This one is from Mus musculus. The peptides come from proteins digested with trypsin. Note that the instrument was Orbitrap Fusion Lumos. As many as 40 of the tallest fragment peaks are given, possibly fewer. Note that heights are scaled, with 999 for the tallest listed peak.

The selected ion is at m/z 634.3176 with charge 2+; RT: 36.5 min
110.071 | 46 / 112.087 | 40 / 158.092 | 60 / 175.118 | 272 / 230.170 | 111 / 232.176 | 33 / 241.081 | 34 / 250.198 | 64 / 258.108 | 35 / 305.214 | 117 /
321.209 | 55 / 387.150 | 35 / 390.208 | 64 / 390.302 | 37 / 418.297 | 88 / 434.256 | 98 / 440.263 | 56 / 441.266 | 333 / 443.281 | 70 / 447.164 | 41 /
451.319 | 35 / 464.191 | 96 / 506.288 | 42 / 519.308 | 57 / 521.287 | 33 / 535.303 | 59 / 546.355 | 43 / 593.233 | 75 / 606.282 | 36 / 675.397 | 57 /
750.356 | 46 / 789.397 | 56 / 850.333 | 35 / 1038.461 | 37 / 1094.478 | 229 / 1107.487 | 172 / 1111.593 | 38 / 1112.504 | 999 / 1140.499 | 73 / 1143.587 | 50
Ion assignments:
- 175.118: y1 +R
- 464.191: y3 +C[+57.0215]E
- 593.233: y4 +E
- 850.333: y6 +QE
- 418.297: b1 +[+304.2071]-L
- 546.355: b2 +Q
- 675.397: b3 +E
- 158.092: y1-NH3
- 447.164: y3-NH3
- 390.302: a1
- 387.150: internal QEE
- 112.087: imm R-NH3
- 305.214: intact tag
Matches:
  [+304.2071]-LQEEC[+57.0215]ER - 99%
Formula: C45[13C]7H87N13[15N]2O19S
Backbone bonds with an ion: 5 of 6
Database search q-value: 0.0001
Protein: Mitotic spindle assembly checkpoint protein MAD1 (Mad1l1, Q9WTX8)
Neutral mass: 1266.621 Da
Residues the ladder does not order: C5-E6